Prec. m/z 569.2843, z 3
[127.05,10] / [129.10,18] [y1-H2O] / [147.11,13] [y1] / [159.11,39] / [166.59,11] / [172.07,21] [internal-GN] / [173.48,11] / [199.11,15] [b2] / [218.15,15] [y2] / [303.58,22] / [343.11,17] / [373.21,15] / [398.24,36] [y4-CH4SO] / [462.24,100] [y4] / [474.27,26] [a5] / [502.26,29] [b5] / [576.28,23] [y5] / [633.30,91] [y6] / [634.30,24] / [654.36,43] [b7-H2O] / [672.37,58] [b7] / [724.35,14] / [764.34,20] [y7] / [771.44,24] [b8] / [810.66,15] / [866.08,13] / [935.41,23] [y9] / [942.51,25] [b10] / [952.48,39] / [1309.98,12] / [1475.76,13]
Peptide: TPVGFIGVGNMGNPM[+15.9949]AK (prob. 0.99)
Modified residues: oxidation on M15; Elemental formula: C74H120N20O22S2; Calculated monoisotopic mass: 1704.8327 Da; Error: -1.0 ppm; Bond coverage: 10 of 16; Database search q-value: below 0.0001; Taxon: Bos taurus; Observed mass: 1704.831 Da; Order not shown by the fragments: T1-P2, V3-F5, I6-G7, G9-N10, P14-M15

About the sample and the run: The biological material was derived from Bos taurus. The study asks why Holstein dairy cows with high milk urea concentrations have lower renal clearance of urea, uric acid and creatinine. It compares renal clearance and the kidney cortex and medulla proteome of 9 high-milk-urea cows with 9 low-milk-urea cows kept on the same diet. Sample conditions: strain: German Holstein; material: kidney cortex and medulla; medium: total mixed ration, 15% crude protein. Cleavage enzyme: trypsin. Acquisition instrument: Q Exactive HF.